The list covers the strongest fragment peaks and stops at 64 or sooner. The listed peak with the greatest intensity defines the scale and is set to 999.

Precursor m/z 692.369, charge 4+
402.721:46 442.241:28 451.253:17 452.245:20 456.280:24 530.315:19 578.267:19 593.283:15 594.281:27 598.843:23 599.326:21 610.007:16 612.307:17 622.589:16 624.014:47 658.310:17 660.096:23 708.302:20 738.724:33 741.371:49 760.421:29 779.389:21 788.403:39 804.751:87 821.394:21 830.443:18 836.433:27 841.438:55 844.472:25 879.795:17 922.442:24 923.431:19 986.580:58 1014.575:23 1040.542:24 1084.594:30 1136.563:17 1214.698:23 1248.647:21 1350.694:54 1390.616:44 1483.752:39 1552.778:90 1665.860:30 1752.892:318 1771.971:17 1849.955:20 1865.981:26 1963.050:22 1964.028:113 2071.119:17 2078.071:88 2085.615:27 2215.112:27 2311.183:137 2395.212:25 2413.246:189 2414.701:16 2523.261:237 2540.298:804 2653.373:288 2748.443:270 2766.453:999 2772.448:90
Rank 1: LLQTPHNPISLAMTLK(hib)TIDGHHDK 90%
Calculated monoisotopic mass: 2765.4534 Da | Share of listed intensity explained: 71% | Cleavages seen: 17 of 23 | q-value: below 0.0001 | From protein: O-phosphoseryl-tRNA(Sec) selenium transferase (Sepsecs, Q6P6M7) | Residues: 363-386 | Taxon: Mus musculus | Neutral mass: 2765.447 Da
Ions assigned:
- 2766.453: parent
- 2540.298: y22
- 1752.892: y15
- 2653.373: y23
- 2523.261: y22-NH3
- 2311.183: y20
- 1552.778: y13
- 804.751: y21^3
- 986.580: a9
- 1350.694: y11
- 741.371: y12^2
- 402.721: b7^2
- 738.724: y19^3
- 1665.860: y14
- 1084.594: b10-NH3
- 442.241: b8-H2O^2
- 1865.981: y16
- 2395.212: y21-NH3
- 922.442: y8
- 456.280: b4
- 1014.575: b9
- 1214.698: b11
- 598.843: b11-H2O^2
- 1963.050: y17
- 821.394: y7
- 599.326: b11-NH3^2
- 708.302: y6
- 530.315: int TLK(hib)T
- 1136.563: y9
- 451.253: b8^2
- 593.283: y5

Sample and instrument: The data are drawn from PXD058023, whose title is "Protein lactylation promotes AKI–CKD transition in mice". The sample originates from Mus musculus. Conditions of this sample: material: kidney. Proteins were proteolysed with trypsin. Instrument of acquisition: timsTOF Pro. The software merged each recognised isotope cluster into one peak at charge 1.